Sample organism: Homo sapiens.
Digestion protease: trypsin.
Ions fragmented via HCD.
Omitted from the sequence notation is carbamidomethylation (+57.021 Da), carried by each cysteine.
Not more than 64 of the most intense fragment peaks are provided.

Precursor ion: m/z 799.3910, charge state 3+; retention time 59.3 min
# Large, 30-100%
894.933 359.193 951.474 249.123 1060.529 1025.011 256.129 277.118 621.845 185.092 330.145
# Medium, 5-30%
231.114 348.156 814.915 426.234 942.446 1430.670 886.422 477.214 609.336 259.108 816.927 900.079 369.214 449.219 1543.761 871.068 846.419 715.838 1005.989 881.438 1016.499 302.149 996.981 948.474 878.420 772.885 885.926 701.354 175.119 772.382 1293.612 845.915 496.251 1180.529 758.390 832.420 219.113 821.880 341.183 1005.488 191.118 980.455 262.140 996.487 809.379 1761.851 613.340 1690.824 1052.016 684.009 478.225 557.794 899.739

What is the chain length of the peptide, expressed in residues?
Residue count: 19.

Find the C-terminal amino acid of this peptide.
That is lysine (K).

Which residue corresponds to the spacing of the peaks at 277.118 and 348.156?
Here the gap is 71.038, a match for alanine (A) with its residue mass of 71.037.

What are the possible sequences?
EFAFLCNLQQHQRDLHPDK - 99%

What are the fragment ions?
int FA-CO 191.118, int FA 219.113, a2 249.123, b2-H2O 259.108, y2 262.140, b2 277.118, b3-H2O 330.145, y3-H2O 341.183, b3 348.156, y3 359.193, b4-H2O 477.214, y4 496.251, y5 609.336, y11 2+ 701.354, y13 2+ 814.915, y14-H2O 2+ 885.926, y14-NH3 2+ 886.422, y14 2+ 894.933, b15-NH3 2+ 942.446, y15 2+ 951.474, y16-NH3 2+ 1016.499, y16 2+ 1025.011, y17-NH3 2+ 1052.016, y17 2+ 1060.529

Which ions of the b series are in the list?
b2 and b3.

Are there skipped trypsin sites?
1, after R13.

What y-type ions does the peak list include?
y2, y3, y4, y5, y11, y13, y14, y15, y16 and y17.